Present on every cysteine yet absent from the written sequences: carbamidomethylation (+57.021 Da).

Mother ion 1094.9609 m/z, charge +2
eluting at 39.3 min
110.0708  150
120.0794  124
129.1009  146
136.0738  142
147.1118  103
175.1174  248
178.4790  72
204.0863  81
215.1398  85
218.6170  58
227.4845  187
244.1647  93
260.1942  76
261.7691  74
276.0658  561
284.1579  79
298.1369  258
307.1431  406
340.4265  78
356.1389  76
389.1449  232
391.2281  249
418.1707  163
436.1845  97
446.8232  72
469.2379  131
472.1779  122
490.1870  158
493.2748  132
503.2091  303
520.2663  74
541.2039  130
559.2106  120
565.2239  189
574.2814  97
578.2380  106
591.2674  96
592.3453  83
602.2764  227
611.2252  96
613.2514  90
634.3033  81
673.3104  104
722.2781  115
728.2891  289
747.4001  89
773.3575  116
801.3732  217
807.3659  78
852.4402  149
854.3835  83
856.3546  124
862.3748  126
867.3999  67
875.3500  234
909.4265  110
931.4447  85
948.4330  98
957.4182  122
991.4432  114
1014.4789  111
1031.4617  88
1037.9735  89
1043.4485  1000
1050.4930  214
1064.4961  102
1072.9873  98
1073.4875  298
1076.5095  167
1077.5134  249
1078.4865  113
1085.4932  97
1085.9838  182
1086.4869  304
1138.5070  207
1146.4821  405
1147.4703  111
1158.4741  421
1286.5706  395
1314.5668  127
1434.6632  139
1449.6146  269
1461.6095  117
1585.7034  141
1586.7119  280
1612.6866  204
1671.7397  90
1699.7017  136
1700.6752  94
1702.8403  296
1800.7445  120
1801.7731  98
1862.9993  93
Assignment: DCLTSYYKDPAFYEECK [confident]
Molecular formula: C97H137N21O33S2
Error: -2.6 ppm
Intensity explained: 45%
Backbone bonds with an ion: 14 of 16
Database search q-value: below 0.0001
Source protein: COX assembly mitochondrial protein homolog (CMC1, Q3SZM6)
Stretches of unproven order: D1-C2, P10-A11
Fragment ions: {"147.1118": "y1", "307.1431": "y2", "436.1845": "y3", "565.2239": "y4", "728.2891": "y5", "875.3500": "y6", "1043.4485": "y8", "1158.4741": "y9", "1286.5706": "y10", "1449.6146": "y11", "1612.6866": "y12", "1699.7017": "y13", "1800.7445": "y14", "957.4182": "y15^2", "276.0658": "b2", "389.1449": "b3", "490.1870": "b4", "1031.4617": "b8", "1146.4821": "b9", "1314.5668": "b11", "1461.6095": "b12", "129.1009": "y1-H2O", "418.1707": "y3-H2O", "948.4330": "y15-H2O^2", "472.1779": "b4-H2O", "559.2106": "b5-H2O", "722.2781": "b6-H2O", "613.2514": "b10-H2O^2", "215.1398": "int. LT", "120.0794": "imm F", "136.0738": "imm Y"}

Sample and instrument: The sample was obtained from Bos taurus. Proteins were cut into peptides with trypsin. Instrument: Q Exactive HF (fragmentation by HCD).